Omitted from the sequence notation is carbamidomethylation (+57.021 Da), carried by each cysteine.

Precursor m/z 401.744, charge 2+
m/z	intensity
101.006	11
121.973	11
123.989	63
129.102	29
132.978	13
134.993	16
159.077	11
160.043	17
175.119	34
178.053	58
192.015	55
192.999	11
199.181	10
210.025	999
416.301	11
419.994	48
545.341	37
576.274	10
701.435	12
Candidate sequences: {"TGVELKR": 0.90}
PTMs: none
Formula: C34H63N11O11
Explained intensity: 7%
Cleavages seen: 5 of 6
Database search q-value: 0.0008
Residues whose order the peaks leave open: L5-K6
Peak annotations:
101.006	11	?
121.973	11	?
123.989	63	?
129.102	29	?
132.978	13	?
134.993	16	?
159.077	11	b2
160.043	17	?
175.119	34	y1
178.053	58	?
192.015	55	?
192.999	11	?
199.181	10	?
210.025	999	?
416.301	11	y3
419.994	48	?
545.341	37	y4
576.274	10	?
701.435	12	y6

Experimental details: For digestion, trypsin was used. Acquisition was done on Orbitrap Fusion. Multiply charged fragments may be listed at their singly charged m/z, since the data were charge-deconvoluted.